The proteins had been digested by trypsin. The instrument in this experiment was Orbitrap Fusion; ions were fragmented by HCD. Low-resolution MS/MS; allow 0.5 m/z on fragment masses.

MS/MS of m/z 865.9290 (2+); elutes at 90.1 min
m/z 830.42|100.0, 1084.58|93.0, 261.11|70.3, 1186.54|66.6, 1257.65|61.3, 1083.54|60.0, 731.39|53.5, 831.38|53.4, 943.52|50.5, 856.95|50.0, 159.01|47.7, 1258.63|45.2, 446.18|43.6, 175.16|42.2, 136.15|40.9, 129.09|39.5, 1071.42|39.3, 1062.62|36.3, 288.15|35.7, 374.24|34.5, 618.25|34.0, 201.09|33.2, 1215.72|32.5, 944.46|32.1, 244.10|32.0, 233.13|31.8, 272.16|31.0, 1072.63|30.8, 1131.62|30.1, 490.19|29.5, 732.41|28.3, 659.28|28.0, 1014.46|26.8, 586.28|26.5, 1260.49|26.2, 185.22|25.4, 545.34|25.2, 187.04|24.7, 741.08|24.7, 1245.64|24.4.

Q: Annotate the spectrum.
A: 175.16 y1, 490.19 y3, 618.25 y4, 731.39 y5, 830.42 y6, 943.52 y7, 1071.42 y8, 1186.54 y9, 1257.65 y10, 288.15 b3, 545.34 b5, 446.18 a4, 856.95 parent-H2O^2, 159.01 Imm-W, 732.41 y5 13C, 831.38 y6 13C, 944.46 y7 13C, 1258.63 y10 13C

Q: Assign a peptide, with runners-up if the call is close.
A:
- TEGWADQIVLQWER [0.99]

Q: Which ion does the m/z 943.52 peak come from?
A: The ion y7 gives the peak at m/z 943.52; it corresponds to the last 7 residues (IVLQWER), charge 1+.

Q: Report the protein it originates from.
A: Leucine-rich repeat-containing protein 42 (LRRC42, Q9Y546), residues 303 to 316.

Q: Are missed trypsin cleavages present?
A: No.

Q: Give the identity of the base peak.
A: The identity of the m/z 830.42 peak is y6: the last 6 residues (VLQWER), charge 1+.